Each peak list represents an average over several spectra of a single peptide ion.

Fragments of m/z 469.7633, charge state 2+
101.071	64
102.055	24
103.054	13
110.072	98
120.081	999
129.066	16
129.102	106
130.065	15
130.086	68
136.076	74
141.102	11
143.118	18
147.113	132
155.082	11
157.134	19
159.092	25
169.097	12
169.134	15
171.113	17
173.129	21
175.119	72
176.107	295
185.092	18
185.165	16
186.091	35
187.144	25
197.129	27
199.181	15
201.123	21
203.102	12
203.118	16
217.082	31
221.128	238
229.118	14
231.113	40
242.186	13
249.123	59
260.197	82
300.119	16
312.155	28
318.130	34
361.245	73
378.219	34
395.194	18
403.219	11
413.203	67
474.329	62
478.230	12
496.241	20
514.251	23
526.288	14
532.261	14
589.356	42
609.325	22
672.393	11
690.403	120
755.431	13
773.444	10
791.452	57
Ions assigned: y1 at 147.113, y2 at 260.197, y3 at 361.245, y4 at 474.329, y5 at 589.356, y6 at 690.403, y7 at 791.452, b2 at 249.123, y1-18 at 129.102, y1-17 at 130.086, y2-18 at 242.186, y6-18 at 672.393, y7-18 at 773.444, b2-18 at 231.113, a2 at 221.128, internal TT-18 at 185.092, internal DL-28 at 201.123, internal TT at 203.102, internal TD at 217.082, internal DL at 229.118, internal TTD-18 at 300.119, internal TTD at 318.130, imm F at 120.081
Potential peptides:
- FTTDLTLK, confident, 99%
Mods: none; Formula: C43H71N9O14; Calculated mass: 937.5120 Da; Share of listed intensity explained: 65%; Cleavages seen: 7 of 7; Protein match: Protein AsmA (asmA, P28249); Location: 496-503; Residues the ladder does not order: none

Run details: The origin of the sample is Escherichia coli. The spectra were recorded with HCD fragmentation.